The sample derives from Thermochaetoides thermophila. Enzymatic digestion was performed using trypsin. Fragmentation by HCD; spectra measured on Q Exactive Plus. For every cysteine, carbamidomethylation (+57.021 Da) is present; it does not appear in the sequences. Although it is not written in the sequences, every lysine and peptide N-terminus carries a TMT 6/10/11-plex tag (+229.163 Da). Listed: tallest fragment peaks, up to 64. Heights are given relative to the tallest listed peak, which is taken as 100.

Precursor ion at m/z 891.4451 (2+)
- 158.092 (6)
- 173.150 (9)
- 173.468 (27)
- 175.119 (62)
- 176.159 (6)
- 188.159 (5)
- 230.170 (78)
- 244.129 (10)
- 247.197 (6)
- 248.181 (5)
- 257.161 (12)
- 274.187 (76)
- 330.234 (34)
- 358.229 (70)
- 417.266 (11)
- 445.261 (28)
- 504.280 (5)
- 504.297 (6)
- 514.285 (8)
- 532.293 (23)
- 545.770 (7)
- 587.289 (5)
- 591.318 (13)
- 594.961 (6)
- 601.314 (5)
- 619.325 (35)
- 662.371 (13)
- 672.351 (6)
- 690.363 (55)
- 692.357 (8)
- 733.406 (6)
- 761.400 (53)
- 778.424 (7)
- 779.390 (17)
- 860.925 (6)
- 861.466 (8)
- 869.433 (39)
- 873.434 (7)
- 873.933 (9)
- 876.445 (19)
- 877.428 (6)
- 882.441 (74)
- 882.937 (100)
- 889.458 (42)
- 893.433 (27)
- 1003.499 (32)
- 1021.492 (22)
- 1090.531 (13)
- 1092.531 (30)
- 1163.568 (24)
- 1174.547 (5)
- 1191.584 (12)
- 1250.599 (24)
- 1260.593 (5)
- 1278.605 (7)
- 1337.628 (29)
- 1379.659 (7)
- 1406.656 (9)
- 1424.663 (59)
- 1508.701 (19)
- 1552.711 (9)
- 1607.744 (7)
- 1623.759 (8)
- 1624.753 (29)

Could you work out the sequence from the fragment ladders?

The neutral mass is 1780.876 Da for the 2+ precursor at m/z 891.4451.

y-ion ladder, read starting at the C-terminus, from H2O plus a proton (19.018):
y1 175.119: +156.101 = R
y2 274.187: +99.068 = V
y4 504.280: +230.093 = a gap that could be E + T, or M + V
y6 692.357: +188.077 = a gap that could be G + M, or S + T
y7 779.390: +87.033 = S
y8 893.433: +114.043 = N
y9 1021.492: +128.059 = Q
y10 1092.531: +71.039 = A
y11 1163.568: +71.037 = A
y12 1250.599: +87.031 = S
y13 1337.628: +87.029 = S
y14 1424.663: +87.035 = S
Between the last y ion and the whole peptide (MH+): 357.22 = Q with the terminal +229.16

b series from the N-terminal end, starting value H+ (1.007):
b1 358.229: +357.222 = Q with the terminal +229.16
b2 445.261: +87.032 = S
b3 532.293: +87.032 = S
b4 619.325: +87.032 = S
b5 690.363: +71.038 = A
b6 761.400: +71.037 = A
b7 889.458: +128.058 = Q
b8 1003.499: +114.041 = N
b9 1090.531: +87.032 = S
b10 1191.584: +101.053 = T
b11 1278.605: +87.021 = S
b12 1379.659: +101.054 = T
b13 1508.701: +129.042 = E
Between the last b ion and the whole peptide (MH+ - H2O): 255.17 = a gap that could be R + V

Result: QSSSAAQNSTSTEVR, 1780.875 Da (calculated).

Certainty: firm, 99%
Fragment matches:
mz,ion
175.12,y1
274.19,y2
504.28,y4
692.36,y6
779.39,y7
893.43,y8
1021.49,y9
1092.53,y10
1163.57,y11
1250.60,y12
1337.63,y13
1424.66,y14
358.23,b1
445.26,b2
532.29,b3
619.33,b4
690.36,b5
761.40,b6
889.46,b7
1003.50,b8
1090.53,b9
1191.58,b10
1278.61,b11
1379.66,b12
1508.70,b13
158.09,y1-NH3
257.16,y2-NH3
1406.66,y14-H2O
514.29,b3-H2O
601.31,b4-H2O
672.35,b5-H2O
1174.55,b10-NH3
1260.59,b11-H2O
330.23,a1
417.27,a2
504.30,a3
662.37,a5
733.41,a6
861.47,a7
882.44,precursor-H2O++
882.94,precursor-NH3++
230.17,intact tag